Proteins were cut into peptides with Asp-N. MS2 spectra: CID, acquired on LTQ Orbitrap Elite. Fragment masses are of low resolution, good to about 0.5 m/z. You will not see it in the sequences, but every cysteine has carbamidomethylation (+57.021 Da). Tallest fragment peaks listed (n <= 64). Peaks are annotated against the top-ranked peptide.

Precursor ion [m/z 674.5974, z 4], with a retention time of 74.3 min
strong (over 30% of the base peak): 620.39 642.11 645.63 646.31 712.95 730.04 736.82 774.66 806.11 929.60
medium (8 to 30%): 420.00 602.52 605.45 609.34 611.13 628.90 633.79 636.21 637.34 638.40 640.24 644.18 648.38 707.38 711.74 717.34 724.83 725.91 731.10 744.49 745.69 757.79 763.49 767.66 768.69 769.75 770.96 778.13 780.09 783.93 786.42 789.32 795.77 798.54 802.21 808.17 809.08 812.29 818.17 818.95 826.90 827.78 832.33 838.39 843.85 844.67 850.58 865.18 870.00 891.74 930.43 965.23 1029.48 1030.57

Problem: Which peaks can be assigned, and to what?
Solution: 638.40 [y5], 838.39 [y7 +AE], 712.95 [y12^2], 826.90 [y14^2 +ID], 891.74 [y15^2 +E], 780.09 [b13^2], 865.18 [b15^2 +VA], 929.60 [b16^2 +E], 965.23 [b17^2 +A], 1029.48 [b18^2 +E], 620.39 [b16^3 or y5-18]

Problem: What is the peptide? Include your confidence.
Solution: DKGRLSKEEIDRMVAEAEKYKAE - secure, 99%

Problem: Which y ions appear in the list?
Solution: y5, y7, y12, y14 and y15.

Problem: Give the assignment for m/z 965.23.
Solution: For m/z 965.23, the assignment is b17^2: the first 17 residues (DKGRLSKEEIDRMVAEA), charge 2+.

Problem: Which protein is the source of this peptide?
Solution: Probable heat shock protein ssa2 (ssa2, O59855), residues 504 to 526.

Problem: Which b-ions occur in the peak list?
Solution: b13, b15, b16, b17 and b18.